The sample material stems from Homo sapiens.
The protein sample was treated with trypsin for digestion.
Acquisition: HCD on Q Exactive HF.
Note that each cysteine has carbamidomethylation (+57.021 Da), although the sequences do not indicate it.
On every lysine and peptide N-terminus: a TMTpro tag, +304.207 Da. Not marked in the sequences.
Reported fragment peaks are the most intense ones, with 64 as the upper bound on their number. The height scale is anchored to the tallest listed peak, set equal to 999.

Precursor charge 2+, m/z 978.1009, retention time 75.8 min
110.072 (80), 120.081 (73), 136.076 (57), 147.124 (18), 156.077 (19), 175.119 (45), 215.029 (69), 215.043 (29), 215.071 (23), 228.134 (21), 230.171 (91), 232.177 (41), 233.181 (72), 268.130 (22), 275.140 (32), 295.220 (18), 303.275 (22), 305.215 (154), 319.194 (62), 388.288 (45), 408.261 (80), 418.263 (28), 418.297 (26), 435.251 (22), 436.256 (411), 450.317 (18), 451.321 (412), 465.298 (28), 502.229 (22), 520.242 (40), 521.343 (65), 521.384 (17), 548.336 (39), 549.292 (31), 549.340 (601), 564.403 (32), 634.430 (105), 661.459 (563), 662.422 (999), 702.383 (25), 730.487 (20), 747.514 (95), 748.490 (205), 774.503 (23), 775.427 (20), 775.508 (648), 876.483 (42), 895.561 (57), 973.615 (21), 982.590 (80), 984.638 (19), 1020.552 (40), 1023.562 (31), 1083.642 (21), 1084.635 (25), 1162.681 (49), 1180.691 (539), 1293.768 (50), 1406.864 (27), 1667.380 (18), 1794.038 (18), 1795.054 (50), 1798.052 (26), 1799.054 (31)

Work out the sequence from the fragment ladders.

The precursor m/z of 978.1009 at charge 2+ translates to a neutral mass of 1954.187 Da.

y series, C-terminal residue first, counted from water plus a proton (19.018):
y1 451.321: +432.303 = K(+304.21)
y2 564.403: +113.082 = L/I
y3 661.459: +97.056 = P
y4 748.490: +87.031 = S
y5 895.561: +147.071 = F
y6 982.590: +87.029 = S
y7 1083.642: +101.052 = T
y8 1180.691: +97.049 = P
y9 1293.768: +113.077 = L/I
y10 1406.864: +113.096 = L/I
Remaining mass between the last y ion and MH+: 548.33 = tentatively F + P, or L/I + M, after taking off the terminal +304.21, order unknown

b series read N-terminus first; origin at a proton (1.007):
b1 436.256: +435.249 = M with the terminal +304.21
b2 549.340: +113.084 = L/I
b3 662.422: +113.082 = L/I
b4 775.508: +113.086 = L/I
b6 973.615: +198.107 = tentatively P + T, order unknown

The matched peptide is MLLIPTSFSPLK, calculated mass 1954.182 Da. These steps cannot tell L from I.

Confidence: secure
Identified fragments: imm(F) at 120.081 | cleaved tag at 305.215 | a1 at 408.261 | b1 at 436.256 | y1 at 451.321 | int. PTSFS at 520.242 | a2 at 521.343 | b2 at 549.340 | y2 at 564.403 | a3 at 634.430 | y3 at 661.459 | b3 at 662.422 | y4-H2O at 730.487 | a4 at 747.514 | y4 at 748.490 | b4 at 775.508 | y5 at 895.561 | b6 at 973.615 | y6 at 982.590 | y7 at 1083.642 | y8-H2O at 1162.681 | y8 at 1180.691 | y9 at 1293.768 | y10 at 1406.864